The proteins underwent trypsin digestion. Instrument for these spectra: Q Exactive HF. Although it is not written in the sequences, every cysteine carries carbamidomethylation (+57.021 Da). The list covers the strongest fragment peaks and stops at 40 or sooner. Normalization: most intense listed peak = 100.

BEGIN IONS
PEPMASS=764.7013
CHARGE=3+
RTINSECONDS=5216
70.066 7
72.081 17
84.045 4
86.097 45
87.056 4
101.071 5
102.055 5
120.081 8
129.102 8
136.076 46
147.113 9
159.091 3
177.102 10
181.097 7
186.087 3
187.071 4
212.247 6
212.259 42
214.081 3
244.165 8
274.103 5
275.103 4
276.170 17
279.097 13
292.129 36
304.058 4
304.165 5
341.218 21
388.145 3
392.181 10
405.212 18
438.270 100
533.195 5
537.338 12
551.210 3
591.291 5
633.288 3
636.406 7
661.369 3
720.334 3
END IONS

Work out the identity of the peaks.
- y(1) +K, 147.113
- y(2) +P, 244.165
- y(3) +P, 341.218
- y(4) +P, 438.270
- y(5) +V, 537.338
- y(6) +V, 636.406
- b(2) +YQ, 292.129
- b(3) +L, 405.212
- b(4) +W, 591.291
- b(5) +E, 720.334
- y(1)-H2O, 129.102
- b(2)-NH3, 275.103
- int(GQ), 186.087
- int(GE), 187.071
- int(SGE), 274.103
- int(GESN), 388.145
- imm. P, 70.066
- imm. V, 72.081
- imm. E-H2O, 84.045
- imm. L/I, 86.097
- imm. N, 87.056
- imm. Q, 101.071
- imm. E, 102.055
- imm. Y, 136.076
- imm. W, 159.091

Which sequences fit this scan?
YQLWENGQSGESNYVVPPPK
How sure: 99%

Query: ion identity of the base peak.
The peak at m/z 438.270 is assigned to y(4), which represents the last 4 residues (PPPK), charge 1+.

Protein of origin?
F-type H+-transporting ATPase subunit epsilon (CNAG_00894, J9VP74), residues 44 to 63.